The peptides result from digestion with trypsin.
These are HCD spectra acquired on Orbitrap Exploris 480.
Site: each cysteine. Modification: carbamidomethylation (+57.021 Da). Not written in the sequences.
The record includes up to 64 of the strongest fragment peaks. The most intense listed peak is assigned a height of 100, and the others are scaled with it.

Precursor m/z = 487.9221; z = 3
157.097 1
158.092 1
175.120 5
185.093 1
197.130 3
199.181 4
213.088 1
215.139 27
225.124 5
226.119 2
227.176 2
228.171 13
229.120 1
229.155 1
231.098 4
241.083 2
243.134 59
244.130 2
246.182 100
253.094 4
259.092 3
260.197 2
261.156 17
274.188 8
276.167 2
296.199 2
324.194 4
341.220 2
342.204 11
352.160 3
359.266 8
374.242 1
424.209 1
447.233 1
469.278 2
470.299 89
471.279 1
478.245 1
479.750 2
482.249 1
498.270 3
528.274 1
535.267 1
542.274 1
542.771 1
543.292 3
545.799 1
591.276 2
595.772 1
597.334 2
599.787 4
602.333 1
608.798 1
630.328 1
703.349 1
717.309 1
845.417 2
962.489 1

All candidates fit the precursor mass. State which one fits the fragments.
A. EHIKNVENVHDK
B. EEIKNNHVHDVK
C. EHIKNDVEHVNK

Best fit: B
Per candidate, the matched b and y ions number 1 for A, 8 for B and 1 for C.

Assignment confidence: secure, 99%
Annotated peaks: y2 (246.18); y4 (498.27); y5 (597.33); y8 (962.49); y9^2 (545.80); y10^2 (602.33); b2 (259.09); b10^2 (608.80); y2-H2O (228.17); y2-NH3 (229.16); b2-H2O (241.08); b7-H2O^2 (424.21); b9-H2O^2 (542.27); b9-NH3^2 (542.77); b10-H2O^2 (599.79); a2 (231.10); parent-NH3^3 (482.25); internal VHD (352.16)